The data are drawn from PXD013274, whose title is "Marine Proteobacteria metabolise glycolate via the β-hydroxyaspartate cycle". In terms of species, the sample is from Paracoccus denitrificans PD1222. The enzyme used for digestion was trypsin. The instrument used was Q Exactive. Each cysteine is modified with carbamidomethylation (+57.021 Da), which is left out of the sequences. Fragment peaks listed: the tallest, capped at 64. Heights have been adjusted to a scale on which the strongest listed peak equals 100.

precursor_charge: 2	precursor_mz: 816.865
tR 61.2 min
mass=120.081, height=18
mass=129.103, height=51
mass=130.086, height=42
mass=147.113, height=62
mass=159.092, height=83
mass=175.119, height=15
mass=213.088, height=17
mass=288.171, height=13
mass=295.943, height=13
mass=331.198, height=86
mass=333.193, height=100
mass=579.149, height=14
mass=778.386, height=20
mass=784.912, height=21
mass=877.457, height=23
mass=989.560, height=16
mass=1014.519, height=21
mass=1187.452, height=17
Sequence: GDNGSGMHVNMSIWK
P(correct): 90%
Other contenders: -
Modifications: none | Monoisotopic mass: 1631.7184 Da | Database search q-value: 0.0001 | Organism: Paracoccus denitrificans | Observed mass: 1631.715 Da | Order not fixed by the main ion series: G1-M7, N10-S12
Ions assigned:
129.10 → y1-H2O
130.09 → y1-NH3
147.11 → y1
159.09 → immonium W
333.19 → y2
778.39 → y6
877.46 → y7
1014.52 → y8
1187.45 → b12